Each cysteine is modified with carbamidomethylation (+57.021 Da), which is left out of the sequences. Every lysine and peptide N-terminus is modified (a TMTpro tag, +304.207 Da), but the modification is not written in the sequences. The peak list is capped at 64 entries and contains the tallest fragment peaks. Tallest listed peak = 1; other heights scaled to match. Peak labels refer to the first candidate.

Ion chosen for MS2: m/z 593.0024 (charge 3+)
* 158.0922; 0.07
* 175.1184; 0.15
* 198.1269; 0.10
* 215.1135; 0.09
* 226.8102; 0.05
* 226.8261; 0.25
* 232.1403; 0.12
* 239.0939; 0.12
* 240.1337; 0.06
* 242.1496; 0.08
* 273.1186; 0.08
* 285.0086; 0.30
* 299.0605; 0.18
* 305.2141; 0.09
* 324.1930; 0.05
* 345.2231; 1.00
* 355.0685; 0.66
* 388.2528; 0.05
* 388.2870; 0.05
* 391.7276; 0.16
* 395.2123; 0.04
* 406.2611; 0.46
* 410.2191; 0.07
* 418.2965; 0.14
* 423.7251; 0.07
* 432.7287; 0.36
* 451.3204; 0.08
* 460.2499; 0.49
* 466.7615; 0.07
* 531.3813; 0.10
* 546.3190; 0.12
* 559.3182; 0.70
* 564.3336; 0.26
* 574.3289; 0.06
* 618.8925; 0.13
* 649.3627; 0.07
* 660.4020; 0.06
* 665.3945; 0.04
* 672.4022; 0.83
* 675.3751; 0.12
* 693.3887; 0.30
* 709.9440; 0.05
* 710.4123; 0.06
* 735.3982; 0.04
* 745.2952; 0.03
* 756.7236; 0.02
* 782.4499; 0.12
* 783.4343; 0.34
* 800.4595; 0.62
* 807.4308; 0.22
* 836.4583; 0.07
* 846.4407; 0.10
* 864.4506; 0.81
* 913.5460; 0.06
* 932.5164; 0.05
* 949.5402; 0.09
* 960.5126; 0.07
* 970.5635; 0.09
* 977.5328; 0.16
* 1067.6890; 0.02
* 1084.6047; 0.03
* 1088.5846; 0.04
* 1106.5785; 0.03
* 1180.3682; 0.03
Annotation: 175.1184 (y1 +R) | 232.1403 (y2 +G) | 345.2231 (y3 +L) | 460.2499 (y4 +D) | 559.3182 (y5 +V) | 672.4022 (y6 +L) | 800.4595 (y7 +Q) | 913.5460 (y8 +L) | 970.5635 (y9 +G) | 1084.6047 (y10 +N) | 406.2611 (b1 +T) | 693.3887 (b3 +WT) | 807.4308 (b4 +N) | 864.4506 (b5 +G) | 977.5328 (b6 +L) | 158.0922 (y1-NH3) | 215.1135 (y2-NH3) | 782.4499 (y7-H2O) | 783.4343 (y7-NH3) | 391.7276 (y7-H2O++) | 574.3289 (b2-H2O) | 675.3751 (b3-H2O) | 846.4407 (b5-H2O) | 960.5126 (b6-NH3) | 665.3945 (a3) | 836.4583 (a5) | 949.5402 (a6) | 242.1496 (internal-LQ) | 273.1186 (internal-TNG) | 305.2141 (intact tag)
Best candidate: TWTNGLQLVDLGR (prob. 0.99)
Mods: only the fixed ones
Elemental formula: C73[13C]7H130N20[15N]2O23
Precursor mass error: -0.1 ppm
Explained intensity: 67%
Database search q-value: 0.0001
From protein: PLD phosphodiesterase domain-containing protein (Bd1257, Q6MNJ6)
Species: Bdellovibrio bacteriovorus
Measured neutral mass: 1775.985 Da
Residues whose order the peaks leave open: W2-T3

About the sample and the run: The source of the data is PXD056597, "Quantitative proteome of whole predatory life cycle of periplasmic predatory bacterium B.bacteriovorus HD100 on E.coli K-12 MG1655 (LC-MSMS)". The sample material stems from Bdellovibrio bacteriovorus HD100. Conditions of this sample: strain: HD100 and K-12 MG1655; material: cell pellet; genotype: wild type; medium: Ca/HEPES buffer. For digestion, trypsin was used. Acquired on Orbitrap Fusion Lumos.